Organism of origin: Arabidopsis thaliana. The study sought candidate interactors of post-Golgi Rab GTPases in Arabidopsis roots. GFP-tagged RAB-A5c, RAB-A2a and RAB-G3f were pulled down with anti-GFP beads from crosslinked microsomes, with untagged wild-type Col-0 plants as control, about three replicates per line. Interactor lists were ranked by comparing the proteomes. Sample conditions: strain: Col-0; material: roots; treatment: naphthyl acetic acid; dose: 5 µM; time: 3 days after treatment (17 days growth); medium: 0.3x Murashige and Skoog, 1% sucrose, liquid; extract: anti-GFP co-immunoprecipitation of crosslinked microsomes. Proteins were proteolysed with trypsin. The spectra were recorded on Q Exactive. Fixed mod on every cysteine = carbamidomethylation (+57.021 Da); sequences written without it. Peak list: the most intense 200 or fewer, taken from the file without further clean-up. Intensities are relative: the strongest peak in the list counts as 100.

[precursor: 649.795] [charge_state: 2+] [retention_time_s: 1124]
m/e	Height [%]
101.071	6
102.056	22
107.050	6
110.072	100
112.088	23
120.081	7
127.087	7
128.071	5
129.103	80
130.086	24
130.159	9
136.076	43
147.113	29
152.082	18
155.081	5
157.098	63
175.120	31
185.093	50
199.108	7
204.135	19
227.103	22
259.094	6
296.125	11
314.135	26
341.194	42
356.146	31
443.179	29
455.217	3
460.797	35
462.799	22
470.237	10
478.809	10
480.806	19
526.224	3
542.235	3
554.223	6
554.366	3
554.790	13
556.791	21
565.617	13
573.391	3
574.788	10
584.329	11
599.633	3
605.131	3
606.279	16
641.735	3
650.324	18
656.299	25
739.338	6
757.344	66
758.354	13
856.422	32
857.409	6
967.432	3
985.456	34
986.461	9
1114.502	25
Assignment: SPEEVTGEEHGK (confident)
PTMs: none
Chemical formula: C53H83N15O23
Calculated mass: 1297.5786 Da
Matched intensity: 69%
Cleavages seen: 10 of 11
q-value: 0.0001
Peak identities: 102.056 imm E; 110.072 imm H; 129.103 y1-H2O; 130.086 y1-NH3; 147.113 y1; 157.098 a2; 185.093 b2; 199.108 int. PE-CO; 204.135 y2; 227.103 int. PE; 259.094 int. EE; 296.125 b3-H2O; 314.135 b3; 341.194 y3; 356.146 int. PEE; 443.179 b4; 455.217 int. PEEV; 470.237 y4; 606.279 y11 2+; 656.299 y6; 739.338 y7-H2O; 757.344 y7; 758.354 y7 13C; 856.422 y8; 985.456 y9; 986.461 y9 13C; 1114.502 y10